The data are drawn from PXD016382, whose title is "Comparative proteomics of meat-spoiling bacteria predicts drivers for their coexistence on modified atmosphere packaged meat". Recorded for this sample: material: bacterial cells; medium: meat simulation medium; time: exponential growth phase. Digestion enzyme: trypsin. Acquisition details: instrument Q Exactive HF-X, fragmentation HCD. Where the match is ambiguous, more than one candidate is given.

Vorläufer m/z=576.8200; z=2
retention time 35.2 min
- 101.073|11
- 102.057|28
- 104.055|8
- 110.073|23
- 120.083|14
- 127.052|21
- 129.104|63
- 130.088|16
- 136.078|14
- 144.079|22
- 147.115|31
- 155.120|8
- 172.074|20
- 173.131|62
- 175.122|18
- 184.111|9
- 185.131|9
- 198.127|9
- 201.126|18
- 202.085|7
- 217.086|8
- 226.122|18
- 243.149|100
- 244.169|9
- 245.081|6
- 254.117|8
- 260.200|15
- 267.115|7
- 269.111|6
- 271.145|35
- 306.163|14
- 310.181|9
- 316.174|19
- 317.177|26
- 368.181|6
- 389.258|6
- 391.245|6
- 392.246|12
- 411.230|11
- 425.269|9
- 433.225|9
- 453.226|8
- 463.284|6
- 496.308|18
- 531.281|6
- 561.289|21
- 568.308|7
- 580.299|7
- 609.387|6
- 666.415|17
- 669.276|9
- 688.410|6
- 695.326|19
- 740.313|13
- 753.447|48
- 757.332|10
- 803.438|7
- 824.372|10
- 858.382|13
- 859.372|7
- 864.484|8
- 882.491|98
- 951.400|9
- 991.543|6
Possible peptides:
  [+57.0215]-NVESGIAHIR (likely, 75%)
Explained peaks: 243.149 [a2] | 882.491 [y8] | 753.447 [y7] | 271.145 [b2] | 102.057 [imm(E)] | 110.073 [imm(H)] | 144.079 [a1] | 172.074 [b1] | 496.308 [y4] | 175.122 [y1] | 666.415 [y6] | 185.131 [internal IA] | 425.269 [y3] | 864.484 [y8-H2O] | 254.117 [b2-NH3] | 217.086 [internal ES] | 568.308 [p-NH3²⁺] | 609.387 [y5]